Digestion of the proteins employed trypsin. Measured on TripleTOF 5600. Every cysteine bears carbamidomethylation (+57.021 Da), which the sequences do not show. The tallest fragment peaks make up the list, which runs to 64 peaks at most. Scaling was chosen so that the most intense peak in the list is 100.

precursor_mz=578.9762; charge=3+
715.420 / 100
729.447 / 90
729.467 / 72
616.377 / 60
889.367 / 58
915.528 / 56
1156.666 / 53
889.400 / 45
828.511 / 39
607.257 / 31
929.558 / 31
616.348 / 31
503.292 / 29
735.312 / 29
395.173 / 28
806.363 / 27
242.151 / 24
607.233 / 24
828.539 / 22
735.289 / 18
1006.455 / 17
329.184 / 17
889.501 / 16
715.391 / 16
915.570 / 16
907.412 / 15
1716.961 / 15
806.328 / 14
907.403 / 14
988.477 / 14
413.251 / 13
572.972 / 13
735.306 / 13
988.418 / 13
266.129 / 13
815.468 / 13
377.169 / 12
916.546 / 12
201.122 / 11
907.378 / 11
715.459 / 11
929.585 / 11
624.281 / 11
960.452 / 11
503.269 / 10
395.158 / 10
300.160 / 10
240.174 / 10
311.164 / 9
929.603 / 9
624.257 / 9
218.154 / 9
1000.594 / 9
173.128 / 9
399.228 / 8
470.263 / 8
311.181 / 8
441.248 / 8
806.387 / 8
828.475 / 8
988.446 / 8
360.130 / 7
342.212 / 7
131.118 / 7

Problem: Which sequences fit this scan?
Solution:
1. HQEPDQATVIIDAVAK: 99%

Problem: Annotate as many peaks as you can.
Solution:
y2-NH3 201.12
internal AVA 242.15
b2 266.13
b7-NH3²⁺ 395.16
b3 395.17
y5 503.29
precursor-H2O³⁺ 572.97
b5 607.26
y6 616.38
y7 729.45
b6 735.31
b7 806.33
y8 828.51
b8-H2O 889.37
b8 907.40
y9 929.56
b9-H2O 988.45
y10 1000.59
b9 1006.46

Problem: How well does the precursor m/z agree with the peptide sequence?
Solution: That is an error of +6.9 ppm, since the calculated m/z is 578.9722.

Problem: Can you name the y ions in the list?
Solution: y5, y6, y7, y8, y9 and y10.

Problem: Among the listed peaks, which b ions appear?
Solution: b2, b3, b5, b6, b7, b8 and b9.

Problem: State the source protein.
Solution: Calponin-homology (CH) domain-containing protein (A0AAF5I3R1), residues 2172 to 2187; number of other genes with the same peptide: 1.